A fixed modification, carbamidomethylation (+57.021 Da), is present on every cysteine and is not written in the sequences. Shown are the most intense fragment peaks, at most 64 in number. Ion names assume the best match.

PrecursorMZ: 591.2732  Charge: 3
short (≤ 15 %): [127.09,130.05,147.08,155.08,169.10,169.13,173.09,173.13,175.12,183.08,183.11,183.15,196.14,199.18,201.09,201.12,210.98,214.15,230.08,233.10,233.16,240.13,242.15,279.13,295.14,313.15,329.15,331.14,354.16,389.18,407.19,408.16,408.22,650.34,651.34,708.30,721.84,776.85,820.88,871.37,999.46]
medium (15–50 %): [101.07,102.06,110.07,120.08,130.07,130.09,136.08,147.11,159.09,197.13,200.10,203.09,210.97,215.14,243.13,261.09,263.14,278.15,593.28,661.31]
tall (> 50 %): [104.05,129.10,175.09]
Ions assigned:
147.11 → y1
278.15 → y2
407.19 → y3
593.28 → y4
708.30 → y5
871.37 → y6
999.46 → y7
820.88 → y13²⁺
203.09 → b2
331.14 → b3
129.10 → y1-H2O
130.09 → y1-NH3
389.18 → y3-H2O
776.85 → y12-NH3²⁺
175.09 → a2
101.07 → immonium Q
102.06 → immonium E
104.05 → immonium M
136.08 → immonium Y
159.09 → immonium W
Ranking:
- MAQLEAEKYDWEMK	0.99
Formula: C78H118N18O25S2
Theoretical neutral mass: 1770.7957 Da
Backbone bonds with an ion: 10 of 13

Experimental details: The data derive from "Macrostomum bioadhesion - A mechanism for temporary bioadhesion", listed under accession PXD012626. Sample origin: Macrostomum lignano. Recorded for this sample: strain: DV1. Enzymatic digestion was performed using trypsin. Note that the data were acquired on Q Exactive with HCD fragmentation.